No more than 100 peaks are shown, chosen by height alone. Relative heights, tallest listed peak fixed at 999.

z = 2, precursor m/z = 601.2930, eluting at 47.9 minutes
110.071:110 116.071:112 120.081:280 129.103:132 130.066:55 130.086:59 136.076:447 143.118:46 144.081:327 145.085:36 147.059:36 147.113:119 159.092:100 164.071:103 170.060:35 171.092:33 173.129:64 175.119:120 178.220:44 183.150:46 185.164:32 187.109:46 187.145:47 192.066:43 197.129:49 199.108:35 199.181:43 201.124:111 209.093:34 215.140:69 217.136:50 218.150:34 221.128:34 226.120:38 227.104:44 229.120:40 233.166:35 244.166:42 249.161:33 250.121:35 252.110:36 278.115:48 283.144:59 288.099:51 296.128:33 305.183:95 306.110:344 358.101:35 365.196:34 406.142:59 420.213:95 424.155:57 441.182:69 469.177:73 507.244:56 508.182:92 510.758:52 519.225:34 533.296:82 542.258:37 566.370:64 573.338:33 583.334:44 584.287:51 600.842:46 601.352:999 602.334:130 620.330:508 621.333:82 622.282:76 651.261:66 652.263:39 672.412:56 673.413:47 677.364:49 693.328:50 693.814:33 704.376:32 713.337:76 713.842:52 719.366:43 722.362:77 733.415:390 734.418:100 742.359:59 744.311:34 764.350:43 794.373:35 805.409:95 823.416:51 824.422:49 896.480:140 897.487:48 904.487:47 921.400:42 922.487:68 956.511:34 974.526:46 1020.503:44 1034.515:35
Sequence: (fo)-YNYLSLDSAK, probability 85%
Mods: formylation on the N-terminus; Molecular formula: C54H80N12O19; Mass error: +4.3 ppm; Matched intensity: 37%; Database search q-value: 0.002; Protein match: Unconventional myosin-Ib (MYO1B, O43795); Residues: 232-241; Protein's organism: Homo sapiens; Measured neutral mass: 1200.571 Da
Labelled peaks:
y1 +K 147.113
y2 +A 218.150
y3 +S 305.183
y4 +D 420.213
y5 +L 533.296
y6 +S 620.330
y7 +L 733.415
y8 +Y 896.480
b1 +(fo)-Y 192.066
b2 +N 306.110
b3 +Y 469.177
y1-H2O 129.103
y1-NH3 130.086
y2-NH3 201.124
b2-H2O 288.099
a1 164.071
a2 278.115
a3 441.182
imm. Y 136.076
y6 M+1 621.333
y7 M+1 734.418
y8 M+1 897.487

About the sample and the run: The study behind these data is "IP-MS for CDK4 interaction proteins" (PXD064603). The biological source of the sample is Homo sapiens. The sample: strain: HEK-293T; material: cells; genotype: Flag-CDK4 overexpression; treatment: anti-Flag immunoprecipitation; time: 48 h after transfection; extract: Flag M2-agarose pull-down, SDS-PAGE. Proteolysis: trypsin. Instrument = Orbitrap Fusion Lumos; fragmentation = HCD.